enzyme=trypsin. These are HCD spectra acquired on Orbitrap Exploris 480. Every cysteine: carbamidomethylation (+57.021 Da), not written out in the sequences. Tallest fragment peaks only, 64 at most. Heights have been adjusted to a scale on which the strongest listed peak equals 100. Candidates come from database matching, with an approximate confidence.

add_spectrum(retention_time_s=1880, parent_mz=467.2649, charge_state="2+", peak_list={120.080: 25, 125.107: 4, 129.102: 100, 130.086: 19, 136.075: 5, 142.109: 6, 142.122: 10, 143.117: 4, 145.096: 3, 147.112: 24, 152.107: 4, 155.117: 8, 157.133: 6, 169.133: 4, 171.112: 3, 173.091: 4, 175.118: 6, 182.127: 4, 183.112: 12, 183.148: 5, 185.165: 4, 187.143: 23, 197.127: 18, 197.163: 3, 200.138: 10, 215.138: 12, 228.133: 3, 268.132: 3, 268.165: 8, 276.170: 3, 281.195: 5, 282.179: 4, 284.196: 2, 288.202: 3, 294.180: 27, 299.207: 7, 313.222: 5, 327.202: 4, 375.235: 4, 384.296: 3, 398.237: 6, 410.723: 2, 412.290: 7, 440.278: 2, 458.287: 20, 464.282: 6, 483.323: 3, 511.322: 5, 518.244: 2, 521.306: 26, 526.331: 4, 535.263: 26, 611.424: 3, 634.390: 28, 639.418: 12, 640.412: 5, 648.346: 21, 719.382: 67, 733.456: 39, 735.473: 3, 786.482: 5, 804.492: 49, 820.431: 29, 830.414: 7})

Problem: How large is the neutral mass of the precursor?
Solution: Mass (neutral) 932.515 Da, computed as (m/z − 1.00728) × 2.

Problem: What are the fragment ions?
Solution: 175.118 y_1 +R, 288.202 y_2 +L, 375.235 y_3 +S, 535.263 y_4 +C, 268.132 y_4++, 648.346 y_5 +L, 719.382 y_6 +A, 820.431 y_7 +T, 410.723 y_7++, 215.138 b_2 +LT, 197.127 b_2-H2O, 268.165 b_3-H2O, 187.143 a_2

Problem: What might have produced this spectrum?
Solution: LTALCSLR
Certainty: confident

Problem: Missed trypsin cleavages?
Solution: It has none.